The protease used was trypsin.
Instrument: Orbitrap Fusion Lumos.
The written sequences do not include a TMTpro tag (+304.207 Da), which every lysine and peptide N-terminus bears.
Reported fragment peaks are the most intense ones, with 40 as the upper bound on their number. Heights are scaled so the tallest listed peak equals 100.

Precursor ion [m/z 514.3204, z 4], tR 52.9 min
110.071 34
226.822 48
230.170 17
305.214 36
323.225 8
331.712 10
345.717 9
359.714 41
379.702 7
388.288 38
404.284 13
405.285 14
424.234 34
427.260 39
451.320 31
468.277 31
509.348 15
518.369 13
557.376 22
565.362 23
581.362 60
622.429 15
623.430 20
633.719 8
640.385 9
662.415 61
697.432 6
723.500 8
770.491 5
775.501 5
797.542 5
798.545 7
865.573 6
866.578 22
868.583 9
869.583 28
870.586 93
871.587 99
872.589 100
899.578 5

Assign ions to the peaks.
m/z 662.42: y3
m/z 581.36: b2
m/z 359.71: b3(2+)
m/z 427.26: b5(3+)
m/z 305.21: cleaved tag
m/z 110.07: imm. H
m/z 424.23: b4(2+)
m/z 451.32: y1
m/z 468.28: b1
m/z 565.36: y2
m/z 331.71: y3(2+)
m/z 640.39: b5(2+)
m/z 775.50: y4

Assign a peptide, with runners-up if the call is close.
{"YLHEKLPNK": "99%"}

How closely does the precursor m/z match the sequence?
Since the calculated m/z is 514.3199, the error works out to +0.9 ppm.